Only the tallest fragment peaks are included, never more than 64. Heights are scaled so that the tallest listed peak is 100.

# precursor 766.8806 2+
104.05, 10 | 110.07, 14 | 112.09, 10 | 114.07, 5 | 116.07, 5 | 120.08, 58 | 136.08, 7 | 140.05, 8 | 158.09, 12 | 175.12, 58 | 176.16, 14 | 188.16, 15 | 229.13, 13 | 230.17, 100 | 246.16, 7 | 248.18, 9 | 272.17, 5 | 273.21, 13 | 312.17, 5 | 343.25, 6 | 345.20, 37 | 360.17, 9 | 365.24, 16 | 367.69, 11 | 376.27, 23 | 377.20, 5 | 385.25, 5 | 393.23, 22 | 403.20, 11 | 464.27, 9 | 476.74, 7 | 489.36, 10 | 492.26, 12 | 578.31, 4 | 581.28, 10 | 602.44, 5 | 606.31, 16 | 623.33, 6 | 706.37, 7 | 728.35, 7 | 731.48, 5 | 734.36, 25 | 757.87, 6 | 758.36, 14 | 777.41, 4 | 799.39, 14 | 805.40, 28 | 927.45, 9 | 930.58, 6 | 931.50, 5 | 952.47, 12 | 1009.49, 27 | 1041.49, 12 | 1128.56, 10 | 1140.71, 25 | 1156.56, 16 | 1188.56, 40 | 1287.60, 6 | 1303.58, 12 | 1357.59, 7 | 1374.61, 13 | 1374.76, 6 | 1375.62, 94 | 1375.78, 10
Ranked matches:
1) [+229.1629]-DFNQAFGFMAR	99%
Modifications: a TMT 6/10/11-plex tag on the N-terminus; Elemental formula: C67[13C]4H102N17[15N]O18S; Precursor error: +1.4 ppm; Bonds covered: 10 of 10; Protein: 4a-hydroxytetrahydrobiopterin dehydratase (NEMVEDRAFT_v1g238606, A7RIT0); Protein positions: 43-53; Precursor neutral mass: 1531.747 Da
Annotation: 104.05 imm M, 112.09 imm R-NH3, 120.08 imm F, 158.09 y1-NH3+, 175.12 y1+, 229.13 y2-NH3+, 230.17 cleaved tag, 246.16 y2+, 345.20 b1+, 360.17 y3-NH3+, 377.20 y3+, 464.27 a2+, 492.26 b2+, 578.31 a3+, 581.28 y5+, 606.31 b3+, 706.37 a4+, 728.35 y6+, 734.36 b4+, 757.87 precursor-H2O++, 758.36 precursor-NH3++, 777.41 a5+, 799.39 y7+, 805.40 b5+, 927.45 y8+, 952.47 b6+, 1009.49 b7+, 1041.49 y9+, 1128.56 a8+, 1156.56 b8+, 1188.56 y10+, 1287.60 b9+

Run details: Source organism: Nematostella vectensis. Experimental condition: material: decellularized mesoglea (extracellular matrix). Digested with trypsin. Recorded on Q Exactive.